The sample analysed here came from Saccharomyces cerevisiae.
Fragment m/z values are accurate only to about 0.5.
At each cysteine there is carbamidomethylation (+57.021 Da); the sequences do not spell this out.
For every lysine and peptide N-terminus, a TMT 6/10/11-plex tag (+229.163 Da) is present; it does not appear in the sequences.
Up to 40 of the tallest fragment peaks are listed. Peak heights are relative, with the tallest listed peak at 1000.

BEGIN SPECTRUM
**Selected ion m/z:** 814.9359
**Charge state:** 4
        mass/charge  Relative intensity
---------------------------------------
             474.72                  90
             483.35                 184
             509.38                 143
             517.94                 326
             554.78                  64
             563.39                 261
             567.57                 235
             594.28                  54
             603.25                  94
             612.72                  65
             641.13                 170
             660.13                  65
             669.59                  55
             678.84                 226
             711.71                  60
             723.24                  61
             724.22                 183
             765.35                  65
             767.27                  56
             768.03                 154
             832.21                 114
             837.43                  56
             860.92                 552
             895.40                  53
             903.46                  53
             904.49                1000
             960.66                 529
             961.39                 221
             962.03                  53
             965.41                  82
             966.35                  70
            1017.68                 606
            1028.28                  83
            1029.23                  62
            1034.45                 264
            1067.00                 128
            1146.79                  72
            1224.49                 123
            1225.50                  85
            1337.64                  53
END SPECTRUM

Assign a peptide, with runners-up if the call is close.
- SYNENQCVIISGESGAGKTEAAKR [0.99]

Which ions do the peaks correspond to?
y6 = 904.49, y8^2+ = 660.13, y10^2+ = 724.22, y12^2+ = 832.21, y13^2+ = 860.92, y15^2+ = 960.66, y17^2+ = 1067.00, y17^3+ = 711.71, y18^2+ = 1146.79, b3 = 594.28, b4 = 723.24, b5 = 837.43, b6 = 965.41, b6^2+ = 483.35, b7^2+ = 563.39, b8 = 1224.49, b9 = 1337.64, b23^3+ = 1028.28, y3 or y14^3+ = 603.25, b16-H2O^2+ or b16-NH3^2+ = 961.39, b8 M+1 = 1225.50

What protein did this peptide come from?
Myosin-3 (MYO3, P36006), residues 118 to 141; number of other genes with the same peptide: 1.

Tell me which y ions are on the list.
y6, y8, y10, y12, y13, y15, y17 and y18.

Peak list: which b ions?
b3, b4, b5, b6, b7, b8, b9 and b23.

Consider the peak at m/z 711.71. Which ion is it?
You are looking at y17^3+ at m/z 711.71, which corresponds to the last 17 residues (VIISGESGAGKTEAAKR), charge 3+.